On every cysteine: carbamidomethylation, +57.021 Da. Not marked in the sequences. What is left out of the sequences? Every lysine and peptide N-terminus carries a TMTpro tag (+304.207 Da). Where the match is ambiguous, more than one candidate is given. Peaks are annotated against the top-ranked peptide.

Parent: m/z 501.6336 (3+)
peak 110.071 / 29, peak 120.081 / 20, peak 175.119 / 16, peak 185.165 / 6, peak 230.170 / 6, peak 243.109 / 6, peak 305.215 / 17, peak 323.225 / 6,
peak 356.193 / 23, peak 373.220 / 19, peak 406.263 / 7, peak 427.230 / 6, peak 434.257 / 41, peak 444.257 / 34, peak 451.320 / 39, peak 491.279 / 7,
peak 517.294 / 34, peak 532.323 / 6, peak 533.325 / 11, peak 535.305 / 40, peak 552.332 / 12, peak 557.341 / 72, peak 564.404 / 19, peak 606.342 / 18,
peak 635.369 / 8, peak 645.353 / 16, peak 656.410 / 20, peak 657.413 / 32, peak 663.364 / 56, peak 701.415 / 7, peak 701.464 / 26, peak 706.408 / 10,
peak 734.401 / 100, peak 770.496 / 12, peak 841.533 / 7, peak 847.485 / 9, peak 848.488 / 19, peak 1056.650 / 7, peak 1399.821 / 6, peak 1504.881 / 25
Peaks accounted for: 175.12 [y1], 305.22 [cleaved tag], 356.19 [y3-NH3], 373.22 [y3], 406.26 [a1], 427.23 [y4-NH3], 434.26 [b1], 444.26 [y4], 517.29 [b2-H2O], 535.31 [b2], 557.34 [y5], 635.37 [a3], 645.35 [b3-H2O], 656.41 [y6], 663.36 [b3], 706.41 [a4], 734.40 [b4], 847.49 [b5]
Proposed sequence: ETQALVLAPTR
Confidence: confident, 99%
Chemical formula: C60[13C]7H116N16[15N]2O20
Precursor error: +0.1 ppm
Intensity explained: 62%
Bond coverage: 9 of 10
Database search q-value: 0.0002
Source protein: Eukaryotic initiation factor 4A-II (Eif4a2, Q5RKI1)
Location: 101-111
Order taken from the database: P9-T10

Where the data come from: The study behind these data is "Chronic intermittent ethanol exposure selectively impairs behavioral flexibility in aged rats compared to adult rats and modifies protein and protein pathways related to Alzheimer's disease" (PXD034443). Origin (species): Rattus norvegicus. The sample: material: hippocampus; time: young adult (8 weeks old at start); tmt mix: ethanol gavage and water gavage rats; fraction: 1. The protease here was trypsin. Data were collected on Q Exactive HF.